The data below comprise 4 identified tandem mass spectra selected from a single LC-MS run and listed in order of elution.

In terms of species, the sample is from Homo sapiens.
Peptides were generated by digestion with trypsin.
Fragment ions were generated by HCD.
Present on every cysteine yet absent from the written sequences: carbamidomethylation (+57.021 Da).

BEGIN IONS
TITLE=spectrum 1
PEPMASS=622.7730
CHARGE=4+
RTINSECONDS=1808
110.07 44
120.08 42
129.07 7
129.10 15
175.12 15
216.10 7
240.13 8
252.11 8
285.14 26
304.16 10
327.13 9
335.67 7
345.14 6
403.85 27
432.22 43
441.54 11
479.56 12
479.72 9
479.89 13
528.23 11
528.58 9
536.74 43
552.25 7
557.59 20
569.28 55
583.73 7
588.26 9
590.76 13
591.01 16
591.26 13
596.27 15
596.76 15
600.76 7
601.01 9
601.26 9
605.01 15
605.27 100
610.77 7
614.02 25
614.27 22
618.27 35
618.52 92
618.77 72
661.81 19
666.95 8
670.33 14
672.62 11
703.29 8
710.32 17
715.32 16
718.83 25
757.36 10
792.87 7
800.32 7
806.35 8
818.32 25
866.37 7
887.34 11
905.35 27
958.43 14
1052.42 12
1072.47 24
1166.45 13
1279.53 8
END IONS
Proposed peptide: AGSEKDDDSFNLHNSNSTHQER (near certain)
Annotation: 175.12 [y1+], 304.16 [y2+], 432.22 [y3+], 569.28 [y4+], 285.14 [y4++], 670.33 [y5+], 335.67 [y5++], 757.36 [y6+], 958.43 [y8+], 479.72 [y8++], 1072.47 [y9+], 536.74 [y9++], 605.27 [y10++], 403.85 [y10+++], 661.81 [y11++], 441.54 [y11+++], 718.83 [y12++], 479.56 [y12+++], 528.58 [y13+++], 557.59 [y14+++], 672.62 [y17+++], 715.32 [y18+++], 590.76 [y20++++], 806.35 [y21+++], 605.01 [y21++++], 129.07 [b2+], 216.10 [b3+], 345.14 [b4+], 588.26 [b6+], 703.29 [b7+], 818.32 [b8+], 905.35 [b9+], 1052.42 [b10+], 1166.45 [b11+], 583.73 [b11++], 1279.53 [b12+], 866.37 [b16++], 552.25 [y4-NH3+], 528.23 [y9-NH3++], 596.27 [y10-H2O++], 596.76 [y10-NH3++], 710.32 [y12-NH3++], 327.13 [b4-H2O+], 887.34 [b9-H2O+], 618.27 [p-H2O++++], 618.52 [p-NH3++++], 252.11 [int HN], 110.07 [immonium H], 120.08 [immonium F], 479.89 [y12+++ M+1], 591.01 [y20++++ M+1], 591.26 [y20++++ M+2], 618.77 [p-NH3++++ M+1]

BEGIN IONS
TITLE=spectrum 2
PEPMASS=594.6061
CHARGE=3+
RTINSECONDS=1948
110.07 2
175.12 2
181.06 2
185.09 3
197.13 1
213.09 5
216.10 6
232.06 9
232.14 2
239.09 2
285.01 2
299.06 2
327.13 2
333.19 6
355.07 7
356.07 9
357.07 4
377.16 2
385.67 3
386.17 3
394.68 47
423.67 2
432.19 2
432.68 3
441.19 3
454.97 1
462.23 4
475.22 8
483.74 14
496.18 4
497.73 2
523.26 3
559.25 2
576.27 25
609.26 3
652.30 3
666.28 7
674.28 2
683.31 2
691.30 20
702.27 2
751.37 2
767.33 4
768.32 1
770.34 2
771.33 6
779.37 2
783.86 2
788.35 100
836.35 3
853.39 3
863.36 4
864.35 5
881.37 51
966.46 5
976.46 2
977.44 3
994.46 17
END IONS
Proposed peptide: SQGLHEN(+0.98)NIPDNETGR (very likely)
Annotation: 175.12 [y1+], 232.14 [y2+], 333.19 [y3+], 462.23 [y4+], 576.27 [y5+], 691.30 [y6+], 788.35 [y7+], 394.68 [y7++], 783.86 [y14++], 216.10 [b2+], 523.26 [b5+], 652.30 [b6+], 767.33 [b7+], 881.37 [b8+], 441.19 [b8++], 994.46 [b9+], 497.73 [b9++], 559.25 [y5-NH3+], 674.28 [y6-NH3+], 770.34 [y7-H2O+], 771.33 [y7-NH3+], 385.67 [y7-H2O++], 386.17 [y7-NH3++], 863.36 [b8-H2O+], 864.35 [b8-NH3+], 432.19 [b8-H2O++], 432.68 [b8-NH3++], 976.46 [b9-H2O+], 977.44 [b9-NH3+], 966.46 [a9+], 185.09 [int PD-CO], 213.09 [int PD], 327.13 [int PDN], 496.18 [int HEN(+0.98)N], 110.07 [immonium H]

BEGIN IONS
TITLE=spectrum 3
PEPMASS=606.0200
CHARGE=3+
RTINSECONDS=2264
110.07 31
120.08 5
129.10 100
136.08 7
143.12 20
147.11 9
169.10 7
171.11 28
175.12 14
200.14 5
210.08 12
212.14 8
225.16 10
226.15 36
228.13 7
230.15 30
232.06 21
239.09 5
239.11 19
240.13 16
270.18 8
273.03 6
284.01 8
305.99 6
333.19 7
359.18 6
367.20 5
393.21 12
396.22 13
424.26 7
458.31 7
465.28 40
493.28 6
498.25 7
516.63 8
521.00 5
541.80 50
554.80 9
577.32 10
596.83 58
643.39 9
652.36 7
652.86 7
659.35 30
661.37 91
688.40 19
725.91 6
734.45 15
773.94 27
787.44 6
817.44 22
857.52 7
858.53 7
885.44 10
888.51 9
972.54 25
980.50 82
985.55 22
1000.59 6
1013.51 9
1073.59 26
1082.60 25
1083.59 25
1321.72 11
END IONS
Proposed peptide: GLVPKPAAPPTKPTQWK (near certain)
Annotation: 147.11 [y1+], 333.19 [y2+], 659.35 [y5+], 787.44 [y6+], 985.55 [y8+], 493.28 [y8++], 1082.60 [y9+], 541.80 [y9++], 577.32 [y10++], 1321.72 [y12+], 661.37 [y12++], 773.94 [y14++], 171.11 [b2+], 270.18 [b3+], 734.45 [b8+], 129.10 [y1-H2O+], 652.36 [y12-H2O++], 143.12 [a2+], 240.13 [int PAA], 367.20 [int APPT], 424.26 [int PPTK], 465.28 [int PKPAA], 652.86 [y12-H2O++ M+1], 1083.59 [y9+ M+1]

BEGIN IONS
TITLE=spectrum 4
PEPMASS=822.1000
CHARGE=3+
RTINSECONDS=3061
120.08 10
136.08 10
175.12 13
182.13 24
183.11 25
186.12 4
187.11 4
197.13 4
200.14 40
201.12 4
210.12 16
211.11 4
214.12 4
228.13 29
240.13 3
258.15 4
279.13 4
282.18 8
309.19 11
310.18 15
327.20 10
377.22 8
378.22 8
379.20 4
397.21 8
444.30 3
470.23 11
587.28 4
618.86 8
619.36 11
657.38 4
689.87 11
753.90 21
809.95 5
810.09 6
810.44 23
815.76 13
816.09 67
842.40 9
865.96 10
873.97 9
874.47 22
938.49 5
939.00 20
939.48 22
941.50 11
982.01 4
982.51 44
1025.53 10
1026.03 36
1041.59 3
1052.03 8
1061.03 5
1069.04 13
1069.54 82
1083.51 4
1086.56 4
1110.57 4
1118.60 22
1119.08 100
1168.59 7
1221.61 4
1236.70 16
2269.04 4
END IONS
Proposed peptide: QVVSSSEQLQSYQ(+0.98)AEIIELRR (very likely)
Annotation: 175.12 [y1+], 444.30 [y3+], 689.87 [y11++], 753.90 [y12++], 810.44 [y13++], 874.47 [y14++], 939.00 [y15++], 982.51 [y16++], 1026.03 [y17++], 1069.54 [y18++], 1119.08 [y19++], 1168.59 [y20++], 228.13 [b2+], 327.20 [b3+], 865.96 [y14-NH3++], 1061.03 [y18-NH3++], 1110.57 [y19-NH3++], 210.12 [b2-H2O+], 211.11 [b2-NH3+], 309.19 [b3-H2O+], 310.18 [b3-NH3+], 397.21 [b4-NH3+], 200.14 [a2+], 816.09 [p-H2O+++], 187.11 [int VS], 136.08 [immonium Y]